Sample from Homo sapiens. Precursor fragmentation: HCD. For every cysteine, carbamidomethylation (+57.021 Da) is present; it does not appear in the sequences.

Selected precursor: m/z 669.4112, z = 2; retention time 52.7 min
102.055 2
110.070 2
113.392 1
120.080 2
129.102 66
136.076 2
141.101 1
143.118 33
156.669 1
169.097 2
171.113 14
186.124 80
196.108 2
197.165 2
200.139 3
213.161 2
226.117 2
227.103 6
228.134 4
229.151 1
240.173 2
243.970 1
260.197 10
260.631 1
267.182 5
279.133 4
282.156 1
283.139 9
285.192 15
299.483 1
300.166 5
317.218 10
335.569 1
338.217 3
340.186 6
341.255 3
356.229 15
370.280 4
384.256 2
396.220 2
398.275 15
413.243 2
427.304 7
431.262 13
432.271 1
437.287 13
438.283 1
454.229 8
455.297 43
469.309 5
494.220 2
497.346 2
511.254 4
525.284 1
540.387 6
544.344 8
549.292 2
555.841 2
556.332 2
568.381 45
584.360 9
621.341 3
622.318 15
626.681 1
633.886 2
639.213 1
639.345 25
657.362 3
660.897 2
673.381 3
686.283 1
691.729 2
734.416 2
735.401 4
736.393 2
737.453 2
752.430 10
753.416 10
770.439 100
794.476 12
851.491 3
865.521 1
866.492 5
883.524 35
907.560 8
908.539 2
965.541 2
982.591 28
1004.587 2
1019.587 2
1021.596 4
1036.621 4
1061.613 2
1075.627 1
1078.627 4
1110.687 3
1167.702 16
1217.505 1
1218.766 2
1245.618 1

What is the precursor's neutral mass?
First m/z − 1.00728, then × 2: 1336.808 Da.

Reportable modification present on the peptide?
No, none to report.

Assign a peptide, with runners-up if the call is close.
AVGKVIPELNGKL
ID confidence: almost certain

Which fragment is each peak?
mz,ion
102.055,imm(E)
143.118,a2
171.113,b2
186.124,internal GK
200.139,a3
213.161,internal VI
227.103,internal PE
228.134,b3
260.197,y2
285.192,internal VGK
300.166,internal NGK
317.218,y3
338.217,b4-H2O
340.186,internal IPE
341.255,internal KVI
356.229,b4
398.275,internal GKVI
427.304,a5
431.262,y4
437.287,b5-H2O
454.229,internal PELN
455.297,b5
540.387,a6
544.344,y5
568.381,b6
584.360,y11²⁺
633.886,y12²⁺
639.345,internal PELNGK
660.897,precursor-NH3²⁺
673.381,y6
752.430,y7-H2O
753.416,y7-NH3
770.439,y7
794.476,b8
865.521,y8-H2O
866.492,y8-NH3
883.524,y8
907.560,b9
982.591,y9
1021.596,b10
1078.627,b11
1110.687,y10
1167.702,y11